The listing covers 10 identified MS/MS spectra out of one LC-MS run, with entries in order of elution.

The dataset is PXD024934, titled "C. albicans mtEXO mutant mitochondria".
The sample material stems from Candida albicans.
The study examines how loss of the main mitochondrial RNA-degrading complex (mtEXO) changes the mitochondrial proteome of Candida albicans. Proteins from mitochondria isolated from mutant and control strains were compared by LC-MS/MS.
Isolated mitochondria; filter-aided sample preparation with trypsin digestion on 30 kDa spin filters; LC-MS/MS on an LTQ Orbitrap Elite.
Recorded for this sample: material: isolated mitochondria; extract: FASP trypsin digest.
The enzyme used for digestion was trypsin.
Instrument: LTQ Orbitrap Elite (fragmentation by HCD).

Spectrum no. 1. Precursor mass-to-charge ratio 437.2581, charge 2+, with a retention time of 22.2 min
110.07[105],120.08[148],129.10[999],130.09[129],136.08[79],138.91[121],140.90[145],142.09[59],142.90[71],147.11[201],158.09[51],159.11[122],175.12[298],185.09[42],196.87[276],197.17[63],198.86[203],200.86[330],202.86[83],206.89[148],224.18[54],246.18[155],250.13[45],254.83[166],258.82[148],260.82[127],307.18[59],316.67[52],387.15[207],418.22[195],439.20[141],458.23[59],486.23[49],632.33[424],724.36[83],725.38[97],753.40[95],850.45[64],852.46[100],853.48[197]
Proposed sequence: KLPSSDVK (90%)
Mass error: +5.6 ppm | Matched intensity: 33% | Bonds covered: 3 of 7
Fragment matches:
110.07[105] = ?,120.08[148] = ?,129.10[999] = y1-H2O,130.09[129] = y1-NH3,136.08[79] = ?,138.91[121] = ?,140.90[145] = ?,142.09[59] = ?,142.90[71] = ?,147.11[201] = y1,158.09[51] = ?,159.11[122] = ?,175.12[298] = ?,185.09[42] = ?,196.87[276] = ?,197.17[63] = ?,198.86[203] = ?,200.86[330] = ?,202.86[83] = ?,206.89[148] = ?,224.18[54] = b2-H2O,246.18[155] = y2,250.13[45] = ?,254.83[166] = ?,258.82[148] = ?,260.82[127] = ?,307.18[59] = ?,316.67[52] = y6²⁺,387.15[207] = ?,418.22[195] = ?,439.20[141] = ?,458.23[59] = ?,486.23[49] = ?,632.33[424] = y6,724.36[83] = ?,725.38[97] = ?,753.40[95] = ?,850.45[64] = ?,852.46[100] = ?,853.48[197] = ?

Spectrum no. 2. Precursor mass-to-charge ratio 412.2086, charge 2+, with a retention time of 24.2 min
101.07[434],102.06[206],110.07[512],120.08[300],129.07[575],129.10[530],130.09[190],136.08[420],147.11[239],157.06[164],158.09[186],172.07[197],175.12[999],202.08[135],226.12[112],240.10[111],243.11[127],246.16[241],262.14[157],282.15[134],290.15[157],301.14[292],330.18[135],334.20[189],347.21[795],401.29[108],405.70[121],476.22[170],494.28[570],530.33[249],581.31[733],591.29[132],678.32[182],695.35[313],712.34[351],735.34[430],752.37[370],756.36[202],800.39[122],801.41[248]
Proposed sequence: AGNSFTAR (99%)
Mass error: +5.1 ppm | Matched intensity: 58% | Bonds covered: 7 of 7
Fragment matches:
101.07[434] = a2,102.06[206] = ?,110.07[512] = ?,120.08[300] = Imm-F,129.07[575] = b2,129.10[530] = ?,130.09[190] = ?,136.08[420] = ?,147.11[239] = ?,157.06[164] = ?,158.09[186] = y1-NH3,172.07[197] = int GN,175.12[999] = y1,202.08[135] = int NS,226.12[112] = ?,240.10[111] = ?,243.11[127] = b3,246.16[241] = y2,262.14[157] = ?,282.15[134] = y5-H2O²⁺,290.15[157] = ?,301.14[292] = ?,330.18[135] = y3-NH3,334.20[189] = ?,347.21[795] = y3,401.29[108] = ?,405.70[121] = ?,476.22[170] = ?,494.28[570] = y4,530.33[249] = ?,581.31[733] = y5,591.29[132] = ?,678.32[182] = y6-NH3,695.35[313] = y6,712.34[351] = ?,735.34[430] = y7-NH3,752.37[370] = y7,756.36[202] = ?,800.39[122] = ?,801.41[248] = ?

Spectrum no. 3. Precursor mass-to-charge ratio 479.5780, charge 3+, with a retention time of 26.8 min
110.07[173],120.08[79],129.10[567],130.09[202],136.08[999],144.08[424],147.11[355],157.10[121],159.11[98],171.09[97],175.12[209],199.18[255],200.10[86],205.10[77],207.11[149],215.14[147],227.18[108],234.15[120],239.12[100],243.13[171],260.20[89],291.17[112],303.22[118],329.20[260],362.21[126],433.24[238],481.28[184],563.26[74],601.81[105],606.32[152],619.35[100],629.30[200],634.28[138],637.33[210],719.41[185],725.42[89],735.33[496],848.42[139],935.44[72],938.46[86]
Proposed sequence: YAGRDPSASVAAGSK (99%)
Mass error: +4.6 ppm | Matched intensity: 45% | Bonds covered: 9 of 14
Fragment matches:
110.07[173] = ?,120.08[79] = ?,129.10[567] = y1-H2O,130.09[202] = y1-NH3,136.08[999] = Imm-Y,144.08[424] = ?,147.11[355] = y1,157.10[121] = ?,159.11[98] = ?,171.09[97] = ?,175.12[209] = ?,199.18[255] = ?,200.10[86] = int AAG,205.10[77] = ?,207.11[149] = a2,215.14[147] = ?,227.18[108] = ?,234.15[120] = y2,239.12[100] = ?,243.13[171] = ?,260.20[89] = ?,291.17[112] = y3,303.22[118] = ?,329.20[260] = ?,362.21[126] = y4,433.24[238] = y5,481.28[184] = ?,563.26[74] = b5,601.81[105] = y13²⁺,606.32[152] = ?,619.35[100] = y7,629.30[200] = ?,634.28[138] = ?,637.33[210] = y14²⁺,719.41[185] = ?,725.42[89] = ?,735.33[496] = ?,848.42[139] = ?,935.44[72] = ?,938.46[86] = ?

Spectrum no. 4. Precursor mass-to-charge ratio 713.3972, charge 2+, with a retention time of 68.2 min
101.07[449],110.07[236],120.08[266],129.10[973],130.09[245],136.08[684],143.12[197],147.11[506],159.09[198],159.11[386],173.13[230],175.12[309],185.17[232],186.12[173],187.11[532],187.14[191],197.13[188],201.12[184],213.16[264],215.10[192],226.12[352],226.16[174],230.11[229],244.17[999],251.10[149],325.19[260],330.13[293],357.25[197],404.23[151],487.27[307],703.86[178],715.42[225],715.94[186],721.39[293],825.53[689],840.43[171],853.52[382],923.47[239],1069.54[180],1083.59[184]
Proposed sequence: ITQFVEDHVIPK (90%)
Mass error: +9.4 ppm | Matched intensity: 40% | Bonds covered: 4 of 11
Fragment matches:
101.07[449] = Imm-Q,110.07[236] = Imm-H,120.08[266] = Imm-F,129.10[973] = y1-H2O,130.09[245] = y1-NH3,136.08[684] = ?,143.12[197] = ?,147.11[506] = y1,159.09[198] = ?,159.11[386] = ?,173.13[230] = ?,175.12[309] = ?,185.17[232] = ?,186.12[173] = ?,187.11[532] = ?,187.14[191] = a2,197.13[188] = b2-H2O,201.12[184] = ?,213.16[264] = ?,215.10[192] = ?,226.12[352] = ?,226.16[174] = y2-H2O,230.11[229] = ?,244.17[999] = y2,251.10[149] = ?,325.19[260] = b3-H2O,330.13[293] = ?,357.25[197] = y3,404.23[151] = ?,487.27[307] = ?,703.86[178] = ?,715.42[225] = ?,715.94[186] = ?,721.39[293] = ?,825.53[689] = ?,840.43[171] = ?,853.52[382] = ?,923.47[239] = ?,1069.54[180] = b9,1083.59[184] = y9

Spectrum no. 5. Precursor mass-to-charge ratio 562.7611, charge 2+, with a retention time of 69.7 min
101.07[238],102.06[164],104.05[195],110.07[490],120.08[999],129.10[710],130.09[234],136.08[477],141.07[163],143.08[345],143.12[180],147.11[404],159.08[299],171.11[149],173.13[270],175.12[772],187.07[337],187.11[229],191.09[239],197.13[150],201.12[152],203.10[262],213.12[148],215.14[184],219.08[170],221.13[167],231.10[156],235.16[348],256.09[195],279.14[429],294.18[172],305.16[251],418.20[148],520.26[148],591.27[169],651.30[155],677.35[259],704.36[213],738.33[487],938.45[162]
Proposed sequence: GESLSMVMDR (99%)
Mass error: +6.6 ppm | Matched intensity: 26% | Bonds covered: 5 of 9
Fragment matches:
101.07[238] = ?,102.06[164] = Imm-E,104.05[195] = Imm-M,110.07[490] = ?,120.08[999] = ?,129.10[710] = ?,130.09[234] = ?,136.08[477] = ?,141.07[163] = ?,143.08[345] = ?,143.12[180] = ?,147.11[404] = ?,159.08[299] = a2,171.11[149] = ?,173.13[270] = ?,175.12[772] = y1,187.07[337] = b2,187.11[229] = ?,191.09[239] = ?,197.13[150] = ?,201.12[152] = ?,203.10[262] = ?,213.12[148] = ?,215.14[184] = ?,219.08[170] = ?,221.13[167] = ?,231.10[156] = ?,235.16[348] = ?,256.09[195] = b3-H2O,279.14[429] = ?,294.18[172] = ?,305.16[251] = ?,418.20[148] = ?,520.26[148] = y4,591.27[169] = ?,651.30[155] = y5,677.35[259] = ?,704.36[213] = ?,738.33[487] = y6,938.45[162] = y8

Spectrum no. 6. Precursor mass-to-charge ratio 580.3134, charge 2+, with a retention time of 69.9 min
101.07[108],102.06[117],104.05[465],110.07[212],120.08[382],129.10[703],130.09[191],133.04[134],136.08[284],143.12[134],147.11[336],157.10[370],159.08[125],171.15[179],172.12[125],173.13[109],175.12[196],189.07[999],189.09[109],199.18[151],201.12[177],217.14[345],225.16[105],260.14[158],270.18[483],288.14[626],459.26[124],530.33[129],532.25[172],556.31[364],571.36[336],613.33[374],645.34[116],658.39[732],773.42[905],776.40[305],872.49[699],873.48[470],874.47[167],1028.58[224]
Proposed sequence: MGVVDSPLVSR (99%)
Mass error: +4.8 ppm | Matched intensity: 52% | Bonds covered: 7 of 10
Fragment matches:
101.07[108] = ?,102.06[117] = ?,104.05[465] = Imm-M,110.07[212] = ?,120.08[382] = ?,129.10[703] = int GV-CO,130.09[191] = ?,133.04[134] = ?,136.08[284] = ?,143.12[134] = ?,147.11[336] = ?,157.10[370] = int GV,159.08[125] = ?,171.15[179] = ?,172.12[125] = ?,173.13[109] = ?,175.12[196] = y1,189.07[999] = b2,189.09[109] = ?,199.18[151] = ?,201.12[177] = ?,217.14[345] = ?,225.16[105] = ?,260.14[158] = a3,270.18[483] = ?,288.14[626] = b3,459.26[124] = ?,530.33[129] = ?,532.25[172] = ?,556.31[364] = ?,571.36[336] = y5,613.33[374] = ?,645.34[116] = ?,658.39[732] = y6,773.42[905] = y7,776.40[305] = ?,872.49[699] = y8,873.48[470] = ?,874.47[167] = ?,1028.58[224] = y10

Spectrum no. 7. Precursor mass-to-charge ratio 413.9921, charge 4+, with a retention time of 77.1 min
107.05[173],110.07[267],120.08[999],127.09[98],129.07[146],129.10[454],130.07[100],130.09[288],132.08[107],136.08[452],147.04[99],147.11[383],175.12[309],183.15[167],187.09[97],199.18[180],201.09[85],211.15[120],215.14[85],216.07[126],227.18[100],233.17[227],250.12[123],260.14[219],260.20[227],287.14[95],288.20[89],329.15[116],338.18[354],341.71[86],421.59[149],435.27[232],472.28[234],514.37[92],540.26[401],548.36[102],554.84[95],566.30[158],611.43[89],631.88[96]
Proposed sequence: NYIGPHDKIELILK (90%)
Mass error: +5.8 ppm | Matched intensity: 32% | Bonds covered: 4 of 13
Fragment matches:
107.05[173] = ?,110.07[267] = Imm-H,120.08[999] = ?,127.09[98] = ?,129.07[146] = ?,129.10[454] = y1-H2O,130.07[100] = ?,130.09[288] = y1-NH3,132.08[107] = ?,136.08[452] = Imm-Y,147.04[99] = ?,147.11[383] = y1,175.12[309] = ?,183.15[167] = ?,187.09[97] = ?,199.18[180] = ?,201.09[85] = ?,211.15[120] = ?,215.14[85] = ?,216.07[126] = ?,227.18[100] = ?,233.17[227] = ?,250.12[123] = a2,260.14[219] = ?,260.20[227] = y2,287.14[95] = ?,288.20[89] = ?,329.15[116] = ?,338.18[354] = ?,341.71[86] = ?,421.59[149] = y11³⁺,435.27[232] = ?,472.28[234] = ?,514.37[92] = ?,540.26[401] = ?,548.36[102] = ?,554.84[95] = y9²⁺,566.30[158] = ?,611.43[89] = ?,631.88[96] = y11²⁺

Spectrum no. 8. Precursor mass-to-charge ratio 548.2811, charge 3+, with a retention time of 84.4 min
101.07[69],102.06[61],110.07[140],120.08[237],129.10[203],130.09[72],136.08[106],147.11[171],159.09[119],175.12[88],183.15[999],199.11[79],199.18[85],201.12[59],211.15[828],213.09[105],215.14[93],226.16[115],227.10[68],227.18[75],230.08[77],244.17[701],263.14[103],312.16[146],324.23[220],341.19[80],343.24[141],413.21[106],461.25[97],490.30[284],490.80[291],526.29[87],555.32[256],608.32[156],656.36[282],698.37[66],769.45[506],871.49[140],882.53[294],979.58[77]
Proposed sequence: NDQSDVLGVQVFGHK (90%)
Mass error: +6.3 ppm | Matched intensity: 16% | Bonds covered: 4 of 14
Fragment matches:
101.07[69] = Imm-Q,102.06[61] = ?,110.07[140] = Imm-H,120.08[237] = Imm-F,129.10[203] = y1-H2O,130.09[72] = y1-NH3,136.08[106] = ?,147.11[171] = y1,159.09[119] = ?,175.12[88] = ?,183.15[999] = ?,199.11[79] = ?,199.18[85] = ?,201.12[59] = ?,211.15[828] = ?,213.09[105] = ?,215.14[93] = ?,226.16[115] = ?,227.10[68] = ?,227.18[75] = ?,230.08[77] = b2,244.17[701] = ?,263.14[103] = ?,312.16[146] = ?,324.23[220] = ?,341.19[80] = y3,343.24[141] = ?,413.21[106] = ?,461.25[97] = ?,490.30[284] = ?,490.80[291] = ?,526.29[87] = ?,555.32[256] = ?,608.32[156] = ?,656.36[282] = ?,698.37[66] = y6-NH3,769.45[506] = ?,871.49[140] = y8,882.53[294] = ?,979.58[77] = ?
Likely interfering peptide: LPIITPDVPK (2+), giving 211.15 b2, 244.17 y2, 324.23 b3, 343.24 y3, 555.32 y5, 656.36 y6, 769.45 y7, 882.53 y8, 979.58 y9

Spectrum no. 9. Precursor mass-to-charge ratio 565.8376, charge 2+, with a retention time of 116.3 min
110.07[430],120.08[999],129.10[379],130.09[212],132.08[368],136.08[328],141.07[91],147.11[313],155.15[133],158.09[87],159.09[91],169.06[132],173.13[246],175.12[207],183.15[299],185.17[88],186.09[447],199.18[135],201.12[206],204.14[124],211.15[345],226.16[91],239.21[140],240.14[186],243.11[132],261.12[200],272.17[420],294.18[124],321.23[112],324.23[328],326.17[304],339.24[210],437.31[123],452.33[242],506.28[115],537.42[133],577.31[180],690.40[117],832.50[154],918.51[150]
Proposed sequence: ANISLIQMLK (90%)
Mass error: +6.8 ppm | Matched intensity: 19% | Bonds covered: 3 of 9
Fragment matches:
110.07[430] = ?,120.08[999] = ?,129.10[379] = y1-H2O,130.09[212] = y1-NH3,132.08[368] = ?,136.08[328] = ?,141.07[91] = ?,147.11[313] = y1,155.15[133] = ?,158.09[87] = a2,159.09[91] = ?,169.06[132] = b2-NH3,173.13[246] = ?,175.12[207] = ?,183.15[299] = ?,185.17[88] = ?,186.09[447] = b2,199.18[135] = ?,201.12[206] = ?,204.14[124] = ?,211.15[345] = ?,226.16[91] = ?,239.21[140] = ?,240.14[186] = ?,243.11[132] = ?,261.12[200] = ?,272.17[420] = ?,294.18[124] = ?,321.23[112] = ?,324.23[328] = ?,326.17[304] = ?,339.24[210] = ?,437.31[123] = ?,452.33[242] = ?,506.28[115] = ?,537.42[133] = ?,577.31[180] = ?,690.40[117] = ?,832.50[154] = y7,918.51[150] = ?

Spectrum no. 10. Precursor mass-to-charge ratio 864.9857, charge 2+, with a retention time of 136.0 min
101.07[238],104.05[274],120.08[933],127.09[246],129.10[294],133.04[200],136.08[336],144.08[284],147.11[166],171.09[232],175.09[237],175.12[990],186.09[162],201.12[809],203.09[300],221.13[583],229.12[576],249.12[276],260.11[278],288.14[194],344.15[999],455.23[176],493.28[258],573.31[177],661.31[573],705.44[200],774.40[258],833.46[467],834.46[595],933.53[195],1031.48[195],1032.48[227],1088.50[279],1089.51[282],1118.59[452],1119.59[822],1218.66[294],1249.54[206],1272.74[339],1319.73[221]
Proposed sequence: DLDLPTQQILVAQFK (90%)
Mass error: +6.4 ppm | Matched intensity: 34% | Bonds covered: 6 of 14
Fragment matches:
101.07[238] = Imm-Q,104.05[274] = ?,120.08[933] = Imm-F,127.09[246] = ?,129.10[294] = y1-H2O,133.04[200] = ?,136.08[336] = ?,144.08[284] = ?,147.11[166] = y1,171.09[232] = ?,175.09[237] = ?,175.12[990] = ?,186.09[162] = ?,201.12[809] = a2,203.09[300] = ?,221.13[583] = ?,229.12[576] = b2,249.12[276] = ?,260.11[278] = ?,288.14[194] = ?,344.15[999] = b3,455.23[176] = int PTQQ,493.28[258] = y4,573.31[177] = ?,661.31[573] = ?,705.44[200] = y6,774.40[258] = ?,833.46[467] = ?,834.46[595] = ?,933.53[195] = ?,1031.48[195] = ?,1032.48[227] = ?,1088.50[279] = ?,1089.51[282] = ?,1118.59[452] = ?,1119.59[822] = ?,1218.66[294] = ?,1249.54[206] = ?,1272.74[339] = y11,1319.73[221] = ?